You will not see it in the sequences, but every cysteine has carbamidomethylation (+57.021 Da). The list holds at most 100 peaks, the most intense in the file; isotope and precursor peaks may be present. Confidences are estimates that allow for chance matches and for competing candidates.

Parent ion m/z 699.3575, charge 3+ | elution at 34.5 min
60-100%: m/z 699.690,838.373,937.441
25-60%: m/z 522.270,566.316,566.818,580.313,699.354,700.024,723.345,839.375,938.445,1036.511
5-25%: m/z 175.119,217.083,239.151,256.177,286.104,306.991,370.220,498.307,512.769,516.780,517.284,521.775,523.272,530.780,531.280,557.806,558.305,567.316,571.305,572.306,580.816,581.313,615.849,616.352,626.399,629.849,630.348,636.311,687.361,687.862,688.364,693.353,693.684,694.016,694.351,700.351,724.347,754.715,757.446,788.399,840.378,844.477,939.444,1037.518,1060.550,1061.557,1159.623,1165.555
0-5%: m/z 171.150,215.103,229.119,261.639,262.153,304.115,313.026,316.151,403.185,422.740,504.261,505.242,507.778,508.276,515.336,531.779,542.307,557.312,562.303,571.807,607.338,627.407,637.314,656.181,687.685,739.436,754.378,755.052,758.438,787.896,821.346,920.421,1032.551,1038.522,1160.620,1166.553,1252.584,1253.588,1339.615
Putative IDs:
  VRIEKMSSEVVDSNPYSR (confidence 99%)
Chemical formula: C88H146N26O31S | Calculated mass: 2095.0368 Da | Bond coverage: 14 of 17 | Protein's organism: Homo sapiens | Measured neutral mass: 2095.051 Da | Residues whose order the peaks leave open: V1-R2, I3-E4, P15-Y16
Peak identities:
* 175.119 = y1
* 262.153 = y2
* 522.270 = y4
* 261.639 = y4++
* 636.311 = y5
* 723.345 = y6
* 838.373 = y7
* 937.441 = y8
* 1036.511 = y9
* 1165.555 = y10
* 1252.584 = y11
* 1339.615 = y12
* 256.177 = b2
* 498.307 = b4
* 626.399 = b5
* 757.446 = b6
* 844.477 = b7
* 422.740 = b7++
* 1060.550 = b9
* 530.780 = b9++
* 1159.623 = b10
* 580.313 = b10++
* 629.849 = b11++
* 687.361 = b12++
* 787.896 = b14++
* 504.261 = y4-H2O
* 505.242 = y4-NH3
* 821.346 = y7-NH3
* 920.421 = y8-NH3
* 239.151 = b2-NH3
* 739.436 = b6-H2O
* 370.220 = b6-H2O++
* 521.775 = b9-H2O++
* 571.305 = b10-H2O++
* 1032.551 = a9
* 693.353 = p-H2O+++
* 699.354 = p+++
* 215.103 = VD internal
* 217.083 = SE internal
* 229.119 = EV internal
* 286.104 = SSE-H2O internal
* 304.115 = SSE internal
* 316.151 = SEV internal
* 403.185 = SSEV internal
* 523.272 = y4 isotope
* 531.280 = b9++ isotope
* 531.779 = b9++ 2nd isotope
* 571.807 = b10-H2O++ isotope
* 572.306 = b10-H2O++ 2nd isotope
* 580.816 = b10++ isotope
* 581.313 = b10++ 2nd isotope
* 627.407 = b5 isotope
* 630.348 = b11++ isotope
* 637.314 = y5 isotope
* 687.862 = b12++ isotope
* 688.364 = b12++ 2nd isotope
* 693.684 = p-H2O+++ isotope
* 694.016 = p-H2O+++ 2nd isotope
* 694.351 = p-H2O+++ 3rd isotope
* 699.690 = p+++ isotope
* 700.024 = p+++ 2nd isotope
* 724.347 = y6 isotope
* 788.399 = b14++ isotope
* 839.375 = y7 isotope
* 840.378 = y7 2nd isotope
* 938.445 = y8 isotope
* 939.444 = y8 2nd isotope
* 1037.518 = y9 isotope
* 1038.522 = y9 2nd isotope
* 1061.557 = b9 isotope
* 1160.620 = b10 isotope
* 1166.553 = y10 isotope
* 1253.588 = y11 isotope

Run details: In terms of species, the sample is from Homo sapiens. The protease here was trypsin. Fragmentation by HCD.